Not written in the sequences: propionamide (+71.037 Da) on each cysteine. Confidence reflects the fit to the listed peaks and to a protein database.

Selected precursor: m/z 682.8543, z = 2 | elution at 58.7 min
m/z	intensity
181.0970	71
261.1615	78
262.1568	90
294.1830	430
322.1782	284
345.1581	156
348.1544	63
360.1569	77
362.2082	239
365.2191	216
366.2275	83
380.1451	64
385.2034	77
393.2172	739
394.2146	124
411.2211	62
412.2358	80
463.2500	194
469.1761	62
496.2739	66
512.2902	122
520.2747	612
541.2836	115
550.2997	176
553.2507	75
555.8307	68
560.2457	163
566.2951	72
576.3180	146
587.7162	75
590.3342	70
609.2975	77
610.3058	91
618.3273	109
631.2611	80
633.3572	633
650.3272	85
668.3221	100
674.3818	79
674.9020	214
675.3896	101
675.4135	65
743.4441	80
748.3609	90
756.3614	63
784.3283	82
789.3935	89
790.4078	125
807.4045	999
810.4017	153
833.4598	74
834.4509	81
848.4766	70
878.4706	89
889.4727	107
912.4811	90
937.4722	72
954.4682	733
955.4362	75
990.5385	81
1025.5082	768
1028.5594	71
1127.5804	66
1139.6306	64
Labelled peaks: 362.2082: y4, 463.2500: y5 +T, 520.2747: y6 +G, 633.3572: y7 +L, 807.4045: y8 +C, 954.4682: y9 +F, 1025.5082: y10 +A, 618.3273: y12(2+) +PL, 411.2211: b4, 789.3935: y8-H2O, 322.1782: b3-H2O, 393.2172: b4-H2O, 345.1581: CLG internal
Proposed sequence: EPLAFCLGTSGAK [99%]
Chemical formula: C60H97N15O19S; Calculated monoisotopic mass: 1363.6806 Da; Mass error: +9.9 ppm; Explained intensity: 52%; Bonds covered: 8 of 12; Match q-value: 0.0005; Source protein: Long-chain fatty acid transport protein 1 (SLC27A1, Q6PCB7); Organism: Homo sapiens; Precursor neutral mass: 1363.694 Da; Stretches of unproven order: P2-L3, S10-K13

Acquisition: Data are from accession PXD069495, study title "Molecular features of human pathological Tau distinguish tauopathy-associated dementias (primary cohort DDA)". This one is from Homo sapiens. The sample: material: cerebral cortex; clinical group: Alzheimer disease; extract: sarkosyl-insoluble fraction. Digestion enzyme: trypsin. Data acquired on timsTOF Pro.